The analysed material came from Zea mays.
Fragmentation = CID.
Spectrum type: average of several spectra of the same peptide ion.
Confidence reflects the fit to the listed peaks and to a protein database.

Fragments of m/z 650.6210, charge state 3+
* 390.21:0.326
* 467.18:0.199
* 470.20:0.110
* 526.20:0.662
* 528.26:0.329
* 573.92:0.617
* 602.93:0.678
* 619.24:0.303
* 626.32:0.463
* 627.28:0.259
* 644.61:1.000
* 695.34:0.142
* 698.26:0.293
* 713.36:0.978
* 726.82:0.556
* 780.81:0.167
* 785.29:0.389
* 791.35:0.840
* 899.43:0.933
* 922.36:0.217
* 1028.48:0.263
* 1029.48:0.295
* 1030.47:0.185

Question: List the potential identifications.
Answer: SGSHEAESHEWSVHSQR
Confidence: 99%

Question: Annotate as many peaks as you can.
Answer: 390.21 [y3]; 626.32 [y5]; 713.36 [y6]; 899.43 [y7]; 1028.48 [y8]; 726.82 [y12++]; 791.35 [y13++]; 698.26 [b7]; 785.29 [b8]; 922.36 [b9]; 526.20 [b10++]; 619.24 [b11++]; 780.81 [b14++]; 695.34 [y6-H2O]; 644.61 [p-H2O+++]; 467.18 [internal HEAE]; 1029.48 [y8 13C]; 1030.47 [y8 13C2]

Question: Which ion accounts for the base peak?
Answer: The signal at m/z 644.61 is annotated p-H2O+++: the whole peptide after loss of water.

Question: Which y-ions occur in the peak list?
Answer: y3, y5, y6, y7, y8, y12 and y13.

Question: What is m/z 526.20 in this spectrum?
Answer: m/z 526.20 is b10++: the first 10 residues (SGSHEAESHE), charge 2+.

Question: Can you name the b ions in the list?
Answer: b7, b8, b9, b10, b11 and b14.